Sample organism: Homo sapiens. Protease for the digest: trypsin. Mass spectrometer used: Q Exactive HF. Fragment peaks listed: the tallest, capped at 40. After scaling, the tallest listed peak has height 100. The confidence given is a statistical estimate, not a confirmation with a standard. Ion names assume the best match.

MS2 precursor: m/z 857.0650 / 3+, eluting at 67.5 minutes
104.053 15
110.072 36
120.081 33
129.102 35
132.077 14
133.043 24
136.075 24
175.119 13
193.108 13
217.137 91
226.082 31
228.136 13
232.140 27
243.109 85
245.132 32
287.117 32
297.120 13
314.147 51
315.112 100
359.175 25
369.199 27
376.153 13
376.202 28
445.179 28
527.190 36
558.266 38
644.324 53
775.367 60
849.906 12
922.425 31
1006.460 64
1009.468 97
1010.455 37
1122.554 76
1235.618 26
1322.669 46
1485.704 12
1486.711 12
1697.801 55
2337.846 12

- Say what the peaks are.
  175.119 → y1
232.140 → y2
369.199 → y3
644.324 → y6
775.367 → y7
922.425 → y8
1009.468 → y9
1122.554 → y10
1235.618 → y11
1322.669 → y12
1697.801 → y15
1006.460 → y18²⁺
245.132 → b2
359.175 → b3
558.266 → b5
217.137 → a2
228.136 → IN internal
243.109 → NQ internal
314.147 → NQA internal
315.112 → PGC(cam) internal
376.153 → PDY internal
527.190 → PGC(cam)PD internal
104.053 → imm(M)
110.072 → imm(H)
120.081 → imm(F)
133.043 → imm(C(cam))
136.075 → imm(Y)

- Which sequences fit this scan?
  {"MINQAPGC(cam)PDYSILSFMGAFHGR": "99%"}

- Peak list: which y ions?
  y1, y2, y3, y6, y7, y8, y9, y10, y11, y12, y15 and y18.

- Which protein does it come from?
  4-aminobutyrate aminotransferase, mitochondrial (ABAT, P80404), residues 198 to 220.

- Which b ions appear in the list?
  b2, b3 and b5.

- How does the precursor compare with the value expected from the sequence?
  That is an error of +0.8 ppm, since the calculated m/z is 857.0643.